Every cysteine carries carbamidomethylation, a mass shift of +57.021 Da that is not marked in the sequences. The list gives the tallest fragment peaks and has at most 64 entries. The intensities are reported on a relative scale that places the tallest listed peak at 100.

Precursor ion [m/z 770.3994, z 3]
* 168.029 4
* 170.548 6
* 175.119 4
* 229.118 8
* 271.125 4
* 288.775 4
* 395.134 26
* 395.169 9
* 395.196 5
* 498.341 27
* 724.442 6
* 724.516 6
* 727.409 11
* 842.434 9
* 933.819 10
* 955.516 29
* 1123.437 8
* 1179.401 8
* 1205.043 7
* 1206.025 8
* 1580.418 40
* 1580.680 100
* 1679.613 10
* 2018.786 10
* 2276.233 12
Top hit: VEEADELIDNLIIDNDPILR
Conf.: high
PTMs: none | Calculated mass: 2308.1798 Da | Precursor mass error: -1.5 ppm | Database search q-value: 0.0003 | Species: Schistosoma mansoni | Observed mass: 2308.176 Da | Residues whose order the peaks leave open: V1-E2, E3-I12, N15-D16, P17-L19
Identified fragments:
y1	175.119
b2	229.118
y4	498.341
y6	727.409
y7	842.434
y8	955.516

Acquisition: Species sampled: Schistosoma mansoni. The peptides result from digestion with trypsin. Acquisition instrument: Q Exactive HF.